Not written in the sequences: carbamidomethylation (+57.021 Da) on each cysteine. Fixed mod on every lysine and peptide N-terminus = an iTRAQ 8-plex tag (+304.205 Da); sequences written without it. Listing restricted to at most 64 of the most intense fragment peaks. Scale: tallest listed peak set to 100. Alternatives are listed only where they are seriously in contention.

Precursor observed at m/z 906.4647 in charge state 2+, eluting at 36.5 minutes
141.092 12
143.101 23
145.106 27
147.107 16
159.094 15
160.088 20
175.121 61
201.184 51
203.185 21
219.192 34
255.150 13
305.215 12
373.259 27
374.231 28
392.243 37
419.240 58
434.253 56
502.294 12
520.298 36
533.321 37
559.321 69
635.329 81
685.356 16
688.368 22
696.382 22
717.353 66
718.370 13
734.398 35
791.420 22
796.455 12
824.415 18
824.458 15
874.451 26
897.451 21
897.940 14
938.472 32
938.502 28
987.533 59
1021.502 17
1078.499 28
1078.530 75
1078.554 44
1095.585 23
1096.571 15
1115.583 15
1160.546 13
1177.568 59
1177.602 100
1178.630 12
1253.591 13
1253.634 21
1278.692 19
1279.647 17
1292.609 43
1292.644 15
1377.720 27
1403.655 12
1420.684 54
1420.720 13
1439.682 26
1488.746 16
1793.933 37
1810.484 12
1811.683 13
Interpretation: SQDVGFWEGEVVR (near certain, 99%)
PTMs: only the fixed ones
Error: -0.5 ppm
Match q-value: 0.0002
From protein: LIM domain and actin-binding protein 1 (Lima1, Q9ERG0)
Protein positions: 720-732
Fragment assignments:
141.092 12 none
143.101 23 none
145.106 27 none
147.107 16 none
159.094 15 imm W
160.088 20 none
175.121 61 y1
201.184 51 none
203.185 21 none
219.192 34 none
255.150 13 none
305.215 12 intact tag
373.259 27 y3
374.231 28 none
392.243 37 b1
419.240 58 none
434.253 56 none
502.294 12 y4
520.298 36 b2
533.321 37 none
559.321 69 y5
635.329 81 b3
685.356 16 none
688.368 22 y6
696.382 22 none
717.353 66 none
718.370 13 none
734.398 35 b4
791.420 22 b5
796.455 12 none
824.415 18 none
824.458 15 none
874.451 26 y7
897.451 21 precursor-H2O^2
897.940 14 precursor-NH3^2
938.472 32 none
938.502 28 b6
987.533 59 none
1021.502 17 y8
1078.499 28 none
1078.530 75 y9
1078.554 44 none
1095.585 23 none
1096.571 15 none
1115.583 15 none
1160.546 13 none
1177.568 59 none
1177.602 100 y10
1178.630 12 none
1253.591 13 b8
1253.634 21 none
1278.692 19 none
1279.647 17 none
1292.609 43 b9-H2O
1292.644 15 y11
1377.720 27 none
1403.655 12 y12-NH3
1420.684 54 y12
1420.720 13 none
1439.682 26 b10
1488.746 16 none
1793.933 37 none
1810.484 12 none
1811.683 13 none

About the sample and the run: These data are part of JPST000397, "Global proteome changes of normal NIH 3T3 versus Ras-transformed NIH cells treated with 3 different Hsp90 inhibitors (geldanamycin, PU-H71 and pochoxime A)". Organism(s): Mus musculus. Sample details: material: cultured fibroblast cells; time: 24 h treatment; medium: DMEM with 10% fetal bovine serum; mixed in run: normal NIH-3T3 and Ras-transformed NIH-3T3 cells treated with vehicle (DMSO), geldanamycin, PU-H71 or pochoxime A. Cleaved with trypsin. The experiment used TripleTOF 5600 as its mass spectrometer.